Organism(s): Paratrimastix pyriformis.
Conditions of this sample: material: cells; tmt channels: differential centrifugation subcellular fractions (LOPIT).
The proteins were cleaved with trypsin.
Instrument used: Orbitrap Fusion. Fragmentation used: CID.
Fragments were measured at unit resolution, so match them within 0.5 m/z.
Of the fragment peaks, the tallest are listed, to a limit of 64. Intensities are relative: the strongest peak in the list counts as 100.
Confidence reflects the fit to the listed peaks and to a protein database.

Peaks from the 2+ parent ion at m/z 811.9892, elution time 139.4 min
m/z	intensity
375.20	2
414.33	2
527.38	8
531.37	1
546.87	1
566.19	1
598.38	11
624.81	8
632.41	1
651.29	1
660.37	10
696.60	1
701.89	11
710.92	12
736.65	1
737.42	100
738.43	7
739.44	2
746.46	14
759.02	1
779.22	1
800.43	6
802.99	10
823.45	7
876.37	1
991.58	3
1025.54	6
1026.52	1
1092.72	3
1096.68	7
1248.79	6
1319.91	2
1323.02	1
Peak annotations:
375.20 y4
414.33 b2
527.38 b3
531.37 y6
598.38 b4
800.43 y9
802.99 p-H2O^2
823.45 b6
991.58 b8
1025.54 y11
1026.52 y11 iso1
1092.72 b9
1096.68 y12
1248.79 b11
Peptide call: (tmt)-ALLAPQPATGVATAL
Match confidence: 99%
Mods: a TMT 6/10/11-plex tag on the N-terminus | Chemical formula: C71[13C]4H128N17[15N]O21 | Error: +2.0 ppm | Matched intensity: 29% | Bond coverage: 7 of 14 | Protein's organism: Paratrimastix pyriformis | Residues the ladder does not order: A1-L2, P5-Q6, P7-A8, G10-V11, A12-L15